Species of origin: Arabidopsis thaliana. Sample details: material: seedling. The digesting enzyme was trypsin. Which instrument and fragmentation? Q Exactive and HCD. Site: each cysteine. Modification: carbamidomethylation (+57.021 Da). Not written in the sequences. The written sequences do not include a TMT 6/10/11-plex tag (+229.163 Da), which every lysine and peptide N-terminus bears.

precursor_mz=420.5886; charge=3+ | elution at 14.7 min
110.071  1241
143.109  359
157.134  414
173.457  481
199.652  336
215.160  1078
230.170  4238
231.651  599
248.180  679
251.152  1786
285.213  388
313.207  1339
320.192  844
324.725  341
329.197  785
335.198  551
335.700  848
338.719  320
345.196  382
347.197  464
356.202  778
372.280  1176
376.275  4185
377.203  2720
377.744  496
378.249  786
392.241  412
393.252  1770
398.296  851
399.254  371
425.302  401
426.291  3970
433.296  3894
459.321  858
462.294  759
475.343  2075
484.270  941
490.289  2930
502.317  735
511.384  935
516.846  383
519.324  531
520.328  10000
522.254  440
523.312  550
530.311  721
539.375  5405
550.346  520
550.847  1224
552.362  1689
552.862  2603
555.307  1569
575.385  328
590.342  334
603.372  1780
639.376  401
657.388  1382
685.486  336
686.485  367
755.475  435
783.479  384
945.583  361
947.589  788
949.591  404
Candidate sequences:
1) M[+15.9949]ILHSGK | very high
Formula: C50[13C]8H100N12[15N]2O14S; Theoretical neutral mass: 1258.7473 Da; Observed mass: 1258.744 Da; Order not shown by the fragments: none
Fragment annotation: 110.071 -> imm(H), 230.170 -> cleaved tag, 320.192 -> y4-18^2+, 329.197 -> y4^2+, 376.275 -> y1, 377.203 -> b1, 399.254 -> precursor-64^3+, 426.291 -> b2-64, 433.296 -> y2, 462.294 -> a2, 490.289 -> b2, 502.317 -> y3-18, 520.328 -> y3, 539.375 -> b3-64, 603.372 -> b3, 639.376 -> y4-18, 657.388 -> y4